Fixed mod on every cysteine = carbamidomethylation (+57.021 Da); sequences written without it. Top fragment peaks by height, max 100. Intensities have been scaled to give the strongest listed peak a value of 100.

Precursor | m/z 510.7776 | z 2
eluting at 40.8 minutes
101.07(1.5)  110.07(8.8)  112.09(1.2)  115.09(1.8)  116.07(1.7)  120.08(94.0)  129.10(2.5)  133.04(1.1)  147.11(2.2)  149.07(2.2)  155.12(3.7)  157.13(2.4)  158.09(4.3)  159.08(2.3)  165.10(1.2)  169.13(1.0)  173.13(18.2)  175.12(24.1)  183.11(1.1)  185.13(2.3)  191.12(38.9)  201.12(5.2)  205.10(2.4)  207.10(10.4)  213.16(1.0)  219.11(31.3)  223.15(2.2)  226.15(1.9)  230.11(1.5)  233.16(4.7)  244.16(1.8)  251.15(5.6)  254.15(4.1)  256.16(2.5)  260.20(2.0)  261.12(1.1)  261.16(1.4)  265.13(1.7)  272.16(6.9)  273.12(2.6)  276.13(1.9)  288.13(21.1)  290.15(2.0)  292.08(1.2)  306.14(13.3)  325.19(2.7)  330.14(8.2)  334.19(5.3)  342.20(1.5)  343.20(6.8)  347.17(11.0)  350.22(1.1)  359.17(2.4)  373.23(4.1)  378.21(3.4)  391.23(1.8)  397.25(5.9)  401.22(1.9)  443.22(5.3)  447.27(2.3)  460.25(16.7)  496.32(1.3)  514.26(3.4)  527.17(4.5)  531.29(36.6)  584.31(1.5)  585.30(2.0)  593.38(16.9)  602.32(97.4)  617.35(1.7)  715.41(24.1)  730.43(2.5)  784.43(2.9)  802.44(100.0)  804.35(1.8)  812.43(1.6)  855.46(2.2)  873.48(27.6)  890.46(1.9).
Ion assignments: 175.12 -> y1 | 290.15 -> y2 | 347.17 -> y3 | 460.25 -> y4 | 531.29 -> y5 | 602.32 -> y6 | 715.41 -> y7 | 802.44 -> y8 | 873.48 -> y9 | 219.11 -> b2 | 306.14 -> b3 | 158.09 -> y1-NH3 | 273.12 -> y2-NH3 | 330.14 -> y3-NH3 | 443.22 -> y4-NH3 | 514.26 -> y5-NH3 | 584.31 -> y6-H2O | 585.30 -> y6-NH3 | 784.43 -> y8-H2O | 855.46 -> y9-H2O | 288.13 -> b3-H2O | 401.22 -> b4-H2O | 191.12 -> a2 | 157.13 -> int. IA-CO | 159.08 -> int. AS | 173.13 -> int. SI-CO | 183.11 -> int. SI-H2O | 185.13 -> int. IA | 201.12 -> int. SI | 254.15 -> int. ASI-H2O | 256.16 -> int. IAA | 272.16 -> int. ASI | 343.20 -> int. ASIA | 112.09 -> imm(R-NH3) | 120.08 -> imm(F)
Plausible peptides:
#1 FASIAAIGDR (99%)
Mods: none; Explained intensity: 83%; Termini: one end was not made by the enzyme; Residues whose order the peaks leave open: none

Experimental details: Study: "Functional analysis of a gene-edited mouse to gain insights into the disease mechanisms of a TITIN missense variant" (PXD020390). In terms of species, the sample is from Mus musculus. Conditions of this sample: material: heart. Enzyme: trypsin. Acquired on Q Exactive.